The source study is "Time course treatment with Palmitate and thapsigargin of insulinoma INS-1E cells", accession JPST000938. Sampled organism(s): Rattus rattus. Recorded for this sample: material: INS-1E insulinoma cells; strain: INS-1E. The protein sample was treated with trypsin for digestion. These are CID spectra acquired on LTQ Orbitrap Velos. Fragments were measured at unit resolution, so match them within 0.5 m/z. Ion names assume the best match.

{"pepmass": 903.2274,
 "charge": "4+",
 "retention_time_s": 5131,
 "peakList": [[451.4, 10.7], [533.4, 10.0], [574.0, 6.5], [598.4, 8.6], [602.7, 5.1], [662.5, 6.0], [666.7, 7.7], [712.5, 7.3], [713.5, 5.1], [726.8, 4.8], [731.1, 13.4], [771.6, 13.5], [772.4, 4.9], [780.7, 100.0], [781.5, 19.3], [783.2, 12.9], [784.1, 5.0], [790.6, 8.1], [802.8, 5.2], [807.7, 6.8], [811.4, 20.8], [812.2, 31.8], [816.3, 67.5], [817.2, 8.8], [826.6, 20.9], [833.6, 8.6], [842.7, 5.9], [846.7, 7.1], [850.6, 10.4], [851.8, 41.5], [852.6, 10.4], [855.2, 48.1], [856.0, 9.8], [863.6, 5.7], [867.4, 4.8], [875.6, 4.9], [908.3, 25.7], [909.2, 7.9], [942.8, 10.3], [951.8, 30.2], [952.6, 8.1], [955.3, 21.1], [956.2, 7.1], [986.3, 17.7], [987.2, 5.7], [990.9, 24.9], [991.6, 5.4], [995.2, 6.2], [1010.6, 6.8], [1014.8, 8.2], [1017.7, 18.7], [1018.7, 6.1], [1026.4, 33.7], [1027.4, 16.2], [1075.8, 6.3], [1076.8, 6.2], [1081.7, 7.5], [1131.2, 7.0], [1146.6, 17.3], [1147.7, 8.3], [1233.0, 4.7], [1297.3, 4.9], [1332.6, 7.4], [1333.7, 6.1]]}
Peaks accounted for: 451.4 [y1]; 533.4 [b2]; 598.4 [y2]; 662.5 [b3]; 712.5 [y3]; 731.1 [b10^2]; 780.7 [b11^2]; 783.2 [y11^2]; 790.6 [b4]; 816.3 [b12^2]; 826.6 [y4]; 851.8 [b13^2]; 855.2 [y13^2]; 908.3 [b14^2]; 942.8 [b15-H2O^2]; 951.8 [b15^2]; 955.3 [y15^2]; 986.3 [b16-H2O^2]; 990.9 [y16^2]; 995.2 [b16^2]; 1010.6 [y6]; 1014.8 [b17-H2O^2]; 1026.4 [y17^2]; 1075.8 [y18^2]; 1081.7 [y7]; 1146.6 [b7]; 1147.7 [b7 iso1]; 1233.0 [y21^2]; 1297.3 [y22^2]; 1332.6 [b9]; 1333.7 [b9 iso1]
Candidate sequences: {"[iTRAQ8plex]-EVEQNLEGEQVAALSSGLIQEALANNM[Oxidation]K[iTRAQ8plex]": "99%"}
Modified residues: an iTRAQ 8-plex tag on the N-terminus, oxidation on M27 and an iTRAQ 8-plex tag on K28 | Elemental formula: C139[13C]14H257N41[15N]2O54S | Monoisotopic mass: 3608.8817 Da | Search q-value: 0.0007 | Protein: Microtubule-actin cross-linking factor 1 (Macf1, D3ZHV2) | Stretches of unproven order: E1-V2, N5-L6, G8-E9, L18-E21, L23-A24